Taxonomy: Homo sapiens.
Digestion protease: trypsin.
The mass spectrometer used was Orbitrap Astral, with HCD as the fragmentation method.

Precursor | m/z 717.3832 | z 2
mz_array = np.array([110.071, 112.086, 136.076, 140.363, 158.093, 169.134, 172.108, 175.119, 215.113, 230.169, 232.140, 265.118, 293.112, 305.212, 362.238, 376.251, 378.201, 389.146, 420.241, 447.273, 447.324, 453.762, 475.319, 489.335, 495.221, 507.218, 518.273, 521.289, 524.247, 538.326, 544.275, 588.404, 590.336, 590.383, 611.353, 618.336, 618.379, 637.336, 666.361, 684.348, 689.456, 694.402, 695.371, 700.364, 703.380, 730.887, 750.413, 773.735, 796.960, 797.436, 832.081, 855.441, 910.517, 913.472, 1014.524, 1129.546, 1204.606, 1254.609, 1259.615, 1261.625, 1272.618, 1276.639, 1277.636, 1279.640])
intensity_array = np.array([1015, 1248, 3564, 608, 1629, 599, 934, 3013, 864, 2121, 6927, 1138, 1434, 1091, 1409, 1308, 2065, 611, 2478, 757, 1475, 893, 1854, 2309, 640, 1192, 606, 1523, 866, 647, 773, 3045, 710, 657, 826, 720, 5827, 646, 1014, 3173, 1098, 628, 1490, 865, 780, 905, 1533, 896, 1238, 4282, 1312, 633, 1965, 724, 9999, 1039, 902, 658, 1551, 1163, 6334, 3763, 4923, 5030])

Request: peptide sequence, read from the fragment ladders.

The neutral mass of the precursor (m/z 717.3832, 2+) is 1432.752 Da.

Reading the y ions from the C-terminus, with water plus a proton (19.018) as the start:
y1 175.119: +156.101 = R
y2 232.140: +57.021 = G
y4 524.247: +292.107 = a gap that fits E + Y (order open)
y5 637.336: +113.089 = L/I
y6 750.413: +113.077 = L/I
y7 913.472: +163.059 = Y
y8 1014.524: +101.052 = T
How far from the last y ion to MH+? 419.24 = D with the terminal +304.21

b ladder (N-terminus first), start = proton (1.007):
b1 420.241: +419.234 = D with the terminal +304.21
b2 521.289: +101.048 = T
b3 684.348: +163.059 = Y
b4 797.436: +113.088 = L/I
b5 910.517: +113.081 = L/I

Combined: (tmtpro)-DTYLL{292.107}GR. These steps give only the mass of each gap. I and L are not distinguished.

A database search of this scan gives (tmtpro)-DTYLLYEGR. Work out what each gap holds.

The gap of 292.107 is YE, calculated 292.106.
Whole peptide: calculated 1432.752 Da, measured 1432.752.

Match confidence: 0.99
Annotated peaks:
1014.524	y8
232.140	y2
797.436	b4
136.076	imm. Y
684.348	b3
175.119	y1
420.241	b1
378.201	int TYL
910.517	b5
158.093	y1-NH3
750.413	y6
521.289	b2
112.086	imm. R-NH3
507.218	y4-NH3
305.212	intact tag
524.247	y4
215.113	y2-NH3
913.472	y7
637.336	y5